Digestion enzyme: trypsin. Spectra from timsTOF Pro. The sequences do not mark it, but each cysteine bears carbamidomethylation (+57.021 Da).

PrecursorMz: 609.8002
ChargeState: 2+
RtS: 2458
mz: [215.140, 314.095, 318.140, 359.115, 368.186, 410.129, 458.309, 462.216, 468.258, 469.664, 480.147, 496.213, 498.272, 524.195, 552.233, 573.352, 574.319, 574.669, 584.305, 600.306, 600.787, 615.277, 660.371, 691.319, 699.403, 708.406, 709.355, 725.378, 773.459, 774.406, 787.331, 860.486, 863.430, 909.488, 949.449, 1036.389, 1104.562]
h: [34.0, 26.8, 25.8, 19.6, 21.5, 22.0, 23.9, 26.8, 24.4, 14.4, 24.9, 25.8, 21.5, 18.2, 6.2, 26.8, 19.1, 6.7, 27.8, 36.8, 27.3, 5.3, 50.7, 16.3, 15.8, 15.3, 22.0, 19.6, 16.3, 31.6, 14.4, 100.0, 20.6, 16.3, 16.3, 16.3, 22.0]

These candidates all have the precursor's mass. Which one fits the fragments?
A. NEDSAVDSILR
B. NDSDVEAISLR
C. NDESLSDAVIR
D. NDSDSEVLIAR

NDESLSDAVIR (C).

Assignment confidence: 99%
Peak labels: [(458.309, "y4+"), (660.371, "y6+"), (773.459, "y7+"), (860.486, "y8+"), (1104.562, "y10+"), (359.115, "b3+"), (600.787, "precursor-H2O++")]